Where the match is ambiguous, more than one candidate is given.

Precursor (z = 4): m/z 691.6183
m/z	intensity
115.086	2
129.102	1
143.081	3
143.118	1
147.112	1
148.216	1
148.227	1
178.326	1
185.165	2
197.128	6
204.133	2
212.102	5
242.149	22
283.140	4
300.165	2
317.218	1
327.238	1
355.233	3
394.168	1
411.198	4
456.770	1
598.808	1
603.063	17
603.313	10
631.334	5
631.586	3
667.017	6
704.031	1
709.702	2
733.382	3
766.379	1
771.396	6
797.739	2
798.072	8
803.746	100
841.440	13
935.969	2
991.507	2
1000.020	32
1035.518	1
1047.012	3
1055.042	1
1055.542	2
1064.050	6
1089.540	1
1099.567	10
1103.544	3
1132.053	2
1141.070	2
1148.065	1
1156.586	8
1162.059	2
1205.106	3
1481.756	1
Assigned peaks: y(1)+ = 147.112, y(2)+ = 204.133, y(3)+ = 317.218, y(8)++ = 456.770, y(17)++ = 1000.020, y(17)+++ = 667.017, y(18)++ = 1064.050, y(18)+++ = 709.702, y(19)++ = 1099.567, y(19)+++ = 733.382, y(20)++ = 1156.586, y(20)+++ = 771.396, y(21)++ = 1205.106, y(21)+++ = 803.746, y(22)+++ = 841.440, y(22)++++ = 631.334, b(2)+ = 143.081, b(3)+ = 242.149, b(4)+ = 355.233, y(1)-H2O+ = 129.102, y(17)-NH3++ = 991.507, y(18)-H2O++ = 1055.042, y(18)-NH3++ = 1055.542, a(2)+ = 115.086, a(4)+ = 327.238, int(PN) = 212.102, int(PNA) = 283.140, int(PNAQ) = 411.198, y(22)++++ M+1 = 631.586
Top candidate: AAVLPNAQPYTRPPPYDRPNVELGK
Assignment confidence: 99%
Other contenders: nothing close
Calculated mass: 2762.4504 Da
Precursor mass error: -2.3 ppm
Explained intensity: 77%
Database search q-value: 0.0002
Neutral mass: 2762.444 Da
Stretches of unproven order: P9-D17, R18-E22

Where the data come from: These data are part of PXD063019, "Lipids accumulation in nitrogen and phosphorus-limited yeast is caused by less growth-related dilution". The study covers Yarrowia lipolytica and Rhodotorula toruloides. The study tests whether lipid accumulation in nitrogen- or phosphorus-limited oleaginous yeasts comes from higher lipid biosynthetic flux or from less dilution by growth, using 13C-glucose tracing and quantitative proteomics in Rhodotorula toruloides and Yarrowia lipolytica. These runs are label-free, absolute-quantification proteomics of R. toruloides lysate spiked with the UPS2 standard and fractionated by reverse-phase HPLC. Recorded for this sample: strain: IFO0880; material: cells; method: label-free data-dependent acquisition, Orbitrap Fusion Lumos. Enzyme: trypsin. Fragmentation | HCD.